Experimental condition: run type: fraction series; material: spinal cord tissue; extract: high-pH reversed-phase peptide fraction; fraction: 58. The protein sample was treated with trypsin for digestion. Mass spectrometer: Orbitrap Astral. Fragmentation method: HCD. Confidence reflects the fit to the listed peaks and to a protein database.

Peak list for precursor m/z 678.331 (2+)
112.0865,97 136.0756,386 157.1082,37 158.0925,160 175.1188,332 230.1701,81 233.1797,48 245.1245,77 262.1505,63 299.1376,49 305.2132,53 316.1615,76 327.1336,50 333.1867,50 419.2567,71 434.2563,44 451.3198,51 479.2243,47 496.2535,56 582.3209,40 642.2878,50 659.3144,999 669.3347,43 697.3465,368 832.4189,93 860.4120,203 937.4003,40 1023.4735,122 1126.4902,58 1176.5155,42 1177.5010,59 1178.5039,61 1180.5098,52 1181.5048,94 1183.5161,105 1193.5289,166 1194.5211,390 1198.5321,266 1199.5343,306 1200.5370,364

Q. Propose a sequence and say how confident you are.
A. [+304.2071]-NYDYYASR
Probability correct: 99%

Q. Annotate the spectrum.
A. 112.0865: immonium R-NH3, 136.0756: immonium Y, 157.1082: y1-H2O+, 158.0925: y1-NH3+, 175.1188: y1+, 245.1245: y2-NH3+, 262.1505: y2+, 299.1376: int(YY-CO), 305.2132: cleaved tag, 316.1615: y3-NH3+, 327.1336: int(YY), 333.1867: y3+, 419.2567: b1+, 479.2243: y4-NH3+, 496.2535: y4+, 582.3209: b2+, 642.2878: y5-NH3+, 659.3144: y5+, 697.3465: b3+, 832.4189: a4+, 860.4120: b4+, 937.4003: y7+, 1023.4735: b5+